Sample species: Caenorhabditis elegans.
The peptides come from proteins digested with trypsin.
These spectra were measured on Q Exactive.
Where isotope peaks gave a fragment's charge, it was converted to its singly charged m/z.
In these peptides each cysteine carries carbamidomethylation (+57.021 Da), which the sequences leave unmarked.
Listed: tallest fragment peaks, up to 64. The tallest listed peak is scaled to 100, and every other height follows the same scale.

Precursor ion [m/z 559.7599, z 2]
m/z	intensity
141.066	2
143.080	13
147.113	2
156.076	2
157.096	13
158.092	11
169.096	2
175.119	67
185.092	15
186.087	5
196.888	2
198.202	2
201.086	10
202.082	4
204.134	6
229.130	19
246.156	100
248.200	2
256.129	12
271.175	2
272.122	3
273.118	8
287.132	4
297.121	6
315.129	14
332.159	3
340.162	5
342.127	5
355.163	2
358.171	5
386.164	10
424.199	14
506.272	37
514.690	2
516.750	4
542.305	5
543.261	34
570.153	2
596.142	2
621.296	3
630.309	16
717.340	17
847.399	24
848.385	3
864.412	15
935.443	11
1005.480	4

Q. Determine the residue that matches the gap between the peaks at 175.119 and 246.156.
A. The spacing comes out at 71.037. That corresponds to alanine (A), residue mass 71.037.

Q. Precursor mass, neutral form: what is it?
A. 1117.505 Da = 2 × (m/z − 1.00728).

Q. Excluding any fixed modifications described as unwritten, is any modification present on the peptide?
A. No.

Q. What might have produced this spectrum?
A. AAEPEDPYAR - 0.99

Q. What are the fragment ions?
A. 175.119 y1; 246.156 y2; 506.272 y4; 621.296 y5; 847.399 y7; 424.199 y7²⁺; 143.080 b2; 272.122 b3; 158.092 y1-NH3; 229.130 y2-NH3; 201.086 int. AE; 332.159 int. PYA; 342.127 int. PED